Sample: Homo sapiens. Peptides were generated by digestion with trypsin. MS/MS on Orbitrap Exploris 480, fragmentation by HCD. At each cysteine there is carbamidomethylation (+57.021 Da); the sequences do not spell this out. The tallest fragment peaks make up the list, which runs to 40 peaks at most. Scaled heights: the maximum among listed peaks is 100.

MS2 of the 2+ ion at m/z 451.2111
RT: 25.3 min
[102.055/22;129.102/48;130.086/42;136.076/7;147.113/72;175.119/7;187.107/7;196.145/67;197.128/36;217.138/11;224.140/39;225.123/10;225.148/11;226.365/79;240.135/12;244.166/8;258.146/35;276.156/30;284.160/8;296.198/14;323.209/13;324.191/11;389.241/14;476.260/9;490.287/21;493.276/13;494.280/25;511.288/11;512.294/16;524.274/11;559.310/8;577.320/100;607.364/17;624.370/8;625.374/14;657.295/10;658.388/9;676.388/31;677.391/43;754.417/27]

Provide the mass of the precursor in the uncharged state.
That works out to 900.408 Da: (m/z − 1.00728) × 2.

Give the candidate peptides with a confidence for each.
MIMYSEK (very likely, 95%)

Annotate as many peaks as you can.
102.06 [immonium E], 129.10 [y1-H2O], 130.09 [y1-NH3], 136.08 [immonium Y], 147.11 [y1], 217.14 [a2], 258.15 [y2-H2O], 276.16 [y2], 657.30 [y5]

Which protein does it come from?
Beta/gamma crystallin domain-containing protein 1 (CRYBG1, Q9Y4K1), residues 1729 to 1735.

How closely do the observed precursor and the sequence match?
Expected m/z 451.2115; deviation -1.0 ppm.

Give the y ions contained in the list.
y1, y2 and y5.